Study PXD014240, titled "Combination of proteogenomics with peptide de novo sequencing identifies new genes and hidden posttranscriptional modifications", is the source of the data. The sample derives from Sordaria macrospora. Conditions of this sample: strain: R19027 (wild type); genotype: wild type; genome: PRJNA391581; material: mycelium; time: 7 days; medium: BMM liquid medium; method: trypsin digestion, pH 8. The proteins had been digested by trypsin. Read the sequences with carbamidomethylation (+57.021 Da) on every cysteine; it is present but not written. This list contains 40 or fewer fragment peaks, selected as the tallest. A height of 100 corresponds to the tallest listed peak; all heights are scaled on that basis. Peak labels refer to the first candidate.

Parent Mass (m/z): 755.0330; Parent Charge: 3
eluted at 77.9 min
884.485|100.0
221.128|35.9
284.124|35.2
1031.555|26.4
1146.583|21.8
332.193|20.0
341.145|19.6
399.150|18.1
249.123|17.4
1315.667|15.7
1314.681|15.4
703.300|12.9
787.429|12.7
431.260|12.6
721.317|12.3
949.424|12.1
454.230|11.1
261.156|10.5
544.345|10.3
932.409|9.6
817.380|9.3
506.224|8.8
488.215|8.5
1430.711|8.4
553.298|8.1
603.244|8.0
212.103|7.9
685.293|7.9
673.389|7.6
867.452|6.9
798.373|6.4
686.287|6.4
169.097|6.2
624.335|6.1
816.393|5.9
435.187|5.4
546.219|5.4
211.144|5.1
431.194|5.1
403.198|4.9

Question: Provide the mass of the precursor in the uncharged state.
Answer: With 1.00728 as the proton mass, (m/z − 1.00728) × 3 = 2262.077 Da.

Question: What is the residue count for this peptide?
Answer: The peptide is 21 residues long.

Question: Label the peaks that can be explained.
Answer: 169.10 = int(PA), 212.10 = int(PN), 221.13 = a(2), 249.12 = b(2), 261.16 = y(2), 284.12 = int(DPA), 332.19 = y(3), 341.15 = int(PNE), 399.15 = int(DPAD), 431.19 = int(PADF), 431.26 = y(4), 435.19 = b(4), 454.23 = int(PNEL), 488.22 = b(5)-H2O, 506.22 = b(5), 544.35 = y(5), 553.30 = int(PNELV), 603.24 = b(6)-NH3, 624.34 = int(PNELVA), 673.39 = y(6), 703.30 = b(7)-H2O, 721.32 = b(7), 787.43 = y(7), 816.39 = b(8)-H2O, 817.38 = b(8)-NH3, 867.45 = y(8)-NH3, 884.49 = y(8), 932.41 = b(9)-NH3, 949.42 = b(9), 1031.56 = y(9), 1146.58 = y(10), 1314.68 = y(12)

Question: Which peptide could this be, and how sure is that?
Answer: TFADANTIDPADFPNELVANK
Conf.: confident
Competing matches: none in contention

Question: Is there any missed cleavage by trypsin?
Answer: No.